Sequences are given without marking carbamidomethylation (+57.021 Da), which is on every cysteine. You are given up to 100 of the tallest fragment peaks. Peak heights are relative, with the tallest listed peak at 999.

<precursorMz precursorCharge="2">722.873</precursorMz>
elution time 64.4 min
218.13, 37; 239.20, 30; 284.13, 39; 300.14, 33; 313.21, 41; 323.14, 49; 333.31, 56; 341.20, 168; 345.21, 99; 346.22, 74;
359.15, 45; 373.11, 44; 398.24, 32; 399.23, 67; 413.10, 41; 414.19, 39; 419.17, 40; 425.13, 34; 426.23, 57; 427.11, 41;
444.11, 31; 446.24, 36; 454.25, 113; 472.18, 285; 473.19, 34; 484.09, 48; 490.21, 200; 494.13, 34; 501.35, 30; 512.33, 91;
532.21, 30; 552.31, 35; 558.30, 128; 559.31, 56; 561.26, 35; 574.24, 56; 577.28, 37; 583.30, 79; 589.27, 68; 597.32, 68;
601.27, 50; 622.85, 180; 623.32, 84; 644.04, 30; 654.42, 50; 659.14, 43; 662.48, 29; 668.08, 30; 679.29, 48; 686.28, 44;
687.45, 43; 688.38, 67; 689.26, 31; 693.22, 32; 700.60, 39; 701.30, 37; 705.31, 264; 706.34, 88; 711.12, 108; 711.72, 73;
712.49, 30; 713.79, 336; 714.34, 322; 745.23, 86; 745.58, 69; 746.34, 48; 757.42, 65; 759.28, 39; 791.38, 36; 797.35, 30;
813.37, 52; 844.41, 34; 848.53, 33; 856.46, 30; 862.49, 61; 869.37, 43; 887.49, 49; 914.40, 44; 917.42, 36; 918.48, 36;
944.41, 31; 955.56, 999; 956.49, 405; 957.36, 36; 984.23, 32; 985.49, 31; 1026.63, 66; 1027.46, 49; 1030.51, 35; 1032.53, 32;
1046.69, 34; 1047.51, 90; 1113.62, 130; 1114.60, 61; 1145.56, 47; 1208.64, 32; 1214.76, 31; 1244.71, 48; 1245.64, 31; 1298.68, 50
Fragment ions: y2 at 218.13, y3 at 333.31, b4 at 419.17, y4 at 446.24, b5-H2O at 472.18, b5-H2O M+1 at 473.19, b5 at 490.21, y12++ at 622.85, y6 at 688.38, y6 M+1 at 689.26, precursor-H2O++ at 713.79, y7 at 745.23, b8 at 757.42, y9 at 955.56, y9 M+1 at 956.49, y10 at 1026.63, y10 M+1 at 1027.46, y11 at 1113.62, y11 M+1 at 1114.60, y12 at 1244.71, y12 M+1 at 1245.64, b13 at 1298.68
Match: TVMSAPIGQNLDAK
How sure: 0.99
Alternative assignments: none close
Modifications: none
Molecular formula: C61H105N17O21S
Calculated mass: 1443.7392 Da
Explained intensity: 43%
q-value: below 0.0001
From protein: Sugar phosphate transporter domain-containing protein (AB1Y20_000483, A0AB34K8F0)
Taxon: Prymnesium parvum

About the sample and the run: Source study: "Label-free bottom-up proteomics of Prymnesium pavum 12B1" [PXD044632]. Origin (species): Prymnesium parvum. Bottom-up label-free proteomics of the haptophyte alga Prymnesium parvum strain 12B1, aimed at finding tryptic peptides that confirm expression of the putative giant PKZILLA polyketide synthase proteins. One cell pellet was digested and injected three times as technical replicates. Experimental condition: strain: 12B1; material: lyophilized cell pellet; extract: tryptic peptides (urea/SDS lysate). Peptides were produced with trypsin as the protease. These are CID spectra acquired on Orbitrap Fusion. Fragment masses are of low resolution, good to about 0.5 m/z.